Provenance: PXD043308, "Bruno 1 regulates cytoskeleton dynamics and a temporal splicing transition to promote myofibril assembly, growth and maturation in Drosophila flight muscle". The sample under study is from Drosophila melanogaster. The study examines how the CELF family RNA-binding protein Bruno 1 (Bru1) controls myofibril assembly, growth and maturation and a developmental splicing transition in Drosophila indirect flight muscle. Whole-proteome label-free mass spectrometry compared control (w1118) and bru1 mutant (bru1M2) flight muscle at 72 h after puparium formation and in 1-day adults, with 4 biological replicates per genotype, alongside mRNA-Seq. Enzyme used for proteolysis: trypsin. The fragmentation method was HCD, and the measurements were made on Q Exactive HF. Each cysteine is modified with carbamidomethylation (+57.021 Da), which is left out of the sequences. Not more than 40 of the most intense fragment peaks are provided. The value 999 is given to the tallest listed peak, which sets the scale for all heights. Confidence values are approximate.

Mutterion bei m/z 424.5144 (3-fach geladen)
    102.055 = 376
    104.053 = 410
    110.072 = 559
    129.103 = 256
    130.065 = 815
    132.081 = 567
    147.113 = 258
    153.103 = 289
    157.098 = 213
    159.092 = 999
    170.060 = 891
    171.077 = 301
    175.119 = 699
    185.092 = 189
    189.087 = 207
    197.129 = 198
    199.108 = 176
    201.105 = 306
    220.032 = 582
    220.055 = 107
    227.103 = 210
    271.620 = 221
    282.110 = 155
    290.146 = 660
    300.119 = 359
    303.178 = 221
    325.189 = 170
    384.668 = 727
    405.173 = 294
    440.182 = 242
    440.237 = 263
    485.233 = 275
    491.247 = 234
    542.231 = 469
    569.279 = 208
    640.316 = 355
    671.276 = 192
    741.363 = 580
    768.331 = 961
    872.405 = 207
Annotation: 175.119 = y1, 290.146 = y2, 405.173 = y3, 542.231 = y4, 271.620 = y4^2, 671.276 = y5, 768.331 = y6, 384.668 = y6^2, 440.182 = y7-H2O^2, 102.055 = E immonium, 110.072 = H immonium, 159.092 = W immonium
Candidate: WTSEPEHDDR
Certainty: high
Other contenders: none
Modified residues: none | Intensity explained: 42% | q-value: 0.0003 | Protein match: Cytochrome c1, heme protein, mitochondrial (Cyt-c1, Q9VRL0) | Stretches of unproven order: W1-E4